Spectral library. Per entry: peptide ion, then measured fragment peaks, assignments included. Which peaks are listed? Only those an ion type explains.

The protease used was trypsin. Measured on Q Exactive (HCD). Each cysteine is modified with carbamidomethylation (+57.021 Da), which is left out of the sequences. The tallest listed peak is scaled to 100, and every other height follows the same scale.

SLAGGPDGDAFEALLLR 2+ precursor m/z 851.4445
120.080 100 immonium F
157.133 10 int LA-CO
173.127 44 a2
175.118 52 y1
185.128 10 int LA
201.123 60 b2
213.086 25 int PD
254.149 23 b3-H2O
272.159 20 b3
288.202 20 y2
401.285 21 y3
658.841 40 y12^2+
687.351 38 y13^2+
714.447 30 y6
751.381 29 y15^2+
861.516 31 y7
932.561 42 y8
1104.599 27 y10
1219.637 10 y11
1316.686 48 y12
1373.702 11 y13
1430.723 33 y14
1501.750 20 y15
Reliability: 0.99